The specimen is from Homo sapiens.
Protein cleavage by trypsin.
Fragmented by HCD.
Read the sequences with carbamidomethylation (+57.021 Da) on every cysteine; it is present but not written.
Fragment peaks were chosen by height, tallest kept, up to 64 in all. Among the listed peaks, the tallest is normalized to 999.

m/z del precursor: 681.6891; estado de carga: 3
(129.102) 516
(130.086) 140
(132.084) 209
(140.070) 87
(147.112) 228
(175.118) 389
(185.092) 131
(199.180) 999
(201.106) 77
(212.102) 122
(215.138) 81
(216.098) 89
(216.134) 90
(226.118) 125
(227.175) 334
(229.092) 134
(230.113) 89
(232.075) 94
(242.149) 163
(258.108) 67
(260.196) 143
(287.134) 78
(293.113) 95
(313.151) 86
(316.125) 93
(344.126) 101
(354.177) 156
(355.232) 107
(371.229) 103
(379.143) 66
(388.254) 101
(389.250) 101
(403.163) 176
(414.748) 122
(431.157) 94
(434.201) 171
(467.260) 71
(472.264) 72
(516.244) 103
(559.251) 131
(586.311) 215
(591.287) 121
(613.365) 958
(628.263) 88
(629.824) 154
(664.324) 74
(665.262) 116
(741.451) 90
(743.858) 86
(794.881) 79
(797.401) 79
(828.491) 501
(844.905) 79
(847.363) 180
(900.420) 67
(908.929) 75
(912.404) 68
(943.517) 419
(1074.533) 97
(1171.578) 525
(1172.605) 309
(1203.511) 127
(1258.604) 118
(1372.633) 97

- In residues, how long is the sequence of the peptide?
  Length: 18 residues.

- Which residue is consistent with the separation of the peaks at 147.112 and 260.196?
  The difference is 113.084, which corresponds to leucine or isoleucine (L/I), residue mass 113.084.

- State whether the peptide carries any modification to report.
  Yes, deamidation on N11.

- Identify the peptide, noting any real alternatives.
  LLQTTNNSPMN(+0.98)SKPQQIK (confidence 0.99)

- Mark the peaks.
  - 147.112: y1
- 260.196: y2
- 388.254: y3
- 613.365: y5
- 371.229: y6²⁺
- 828.491: y7
- 414.748: y7²⁺
- 943.517: y8
- 472.264: y8²⁺
- 586.311: y10²⁺
- 629.824: y11²⁺
- 227.175: b2
- 355.232: b3
- 129.102: y1-H2O
- 130.086: y1-NH3
- 199.180: a2
- 185.092: int. SP
- 212.102: int. QT-H2O
- 216.098: int. TN
- 216.134: int. SK
- 226.118: int. PQ
- 229.092: int. NN
- 230.113: int. QT
- 242.149: int. LQ
- 316.125: int. NNS
- 344.126: int. PMN(+0.98)
- 354.177: int. PQQ
- 431.157: int. SPMN(+0.98)
- 467.260: int. PQQI
- 559.251: int. PMN(+0.98)SK

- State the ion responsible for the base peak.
  m/z 199.180 is identified as a2, representing the first 2 residues (LL), charge 1+, minus CO.

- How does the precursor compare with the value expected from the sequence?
  The error is -0.6 ppm relative to the theoretical m/z of 681.6895.